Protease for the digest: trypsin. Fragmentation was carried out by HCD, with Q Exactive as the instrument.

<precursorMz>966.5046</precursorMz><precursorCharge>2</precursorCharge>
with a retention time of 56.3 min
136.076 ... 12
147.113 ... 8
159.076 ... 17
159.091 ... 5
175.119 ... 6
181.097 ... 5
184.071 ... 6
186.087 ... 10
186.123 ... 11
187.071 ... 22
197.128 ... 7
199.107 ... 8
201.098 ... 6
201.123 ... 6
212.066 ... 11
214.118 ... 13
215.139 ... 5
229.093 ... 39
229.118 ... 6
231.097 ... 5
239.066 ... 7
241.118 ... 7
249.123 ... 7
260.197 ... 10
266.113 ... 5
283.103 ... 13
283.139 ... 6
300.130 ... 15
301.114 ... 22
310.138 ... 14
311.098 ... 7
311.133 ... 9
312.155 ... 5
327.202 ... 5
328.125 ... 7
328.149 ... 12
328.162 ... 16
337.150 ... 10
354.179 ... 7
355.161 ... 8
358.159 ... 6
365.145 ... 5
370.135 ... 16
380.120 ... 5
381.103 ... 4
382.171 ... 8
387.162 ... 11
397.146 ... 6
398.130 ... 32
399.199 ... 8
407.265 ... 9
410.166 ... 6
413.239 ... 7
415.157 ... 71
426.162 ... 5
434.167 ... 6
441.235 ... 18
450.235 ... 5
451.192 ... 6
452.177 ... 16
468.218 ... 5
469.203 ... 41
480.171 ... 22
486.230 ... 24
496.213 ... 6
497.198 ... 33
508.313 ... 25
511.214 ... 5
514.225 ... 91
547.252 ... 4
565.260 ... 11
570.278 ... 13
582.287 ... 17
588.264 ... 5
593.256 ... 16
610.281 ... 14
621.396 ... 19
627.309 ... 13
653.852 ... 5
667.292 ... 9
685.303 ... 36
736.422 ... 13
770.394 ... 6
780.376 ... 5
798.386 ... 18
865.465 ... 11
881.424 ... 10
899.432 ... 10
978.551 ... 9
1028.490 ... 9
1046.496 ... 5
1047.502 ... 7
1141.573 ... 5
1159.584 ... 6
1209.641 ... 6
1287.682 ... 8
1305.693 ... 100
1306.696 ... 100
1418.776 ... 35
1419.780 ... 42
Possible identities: {"DANNVLPTEIEDITFLK": 0.99}
Mods: none
Formula: C86H138N20O30
Calculated mass: 1930.9888 Da
Backbone bonds with an ion: 13 of 16
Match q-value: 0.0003
Measured neutral mass: 1930.995 Da
Residues whose order the peaks leave open: D1-A2, P7-E9
Explained peaks: 147.113 [y1], 260.197 [y2], 407.265 [y3], 508.313 [y4], 621.396 [y5], 736.422 [y6], 865.465 [y7], 978.551 [y8], 1305.693 [y11], 1418.776 [y12], 187.071 [b2], 301.114 [b3], 415.157 [b4], 514.225 [b5], 627.309 [b6], 1287.682 [y11-H2O], 283.103 [b3-H2O], 397.146 [b4-H2O], 398.130 [b4-NH3], 496.213 [b5-H2O], 497.198 [b5-NH3], 610.281 [b6-NH3], 159.076 [a2], 387.162 [a4], 486.230 [a5], 300.130 [internal-ANN], 310.138 [internal-PTE-H2O], 327.202 [internal-NVL], 328.149 [internal-PTE], 328.162 [internal-NNV], 358.159 [internal-IED], 399.199 [internal-ANNV], 441.235 [internal-LPTE], 570.278 [internal-PTEIE], 685.303 [internal-PTEIED], 1306.696 [y11 isotope], 1419.780 [y12 isotope]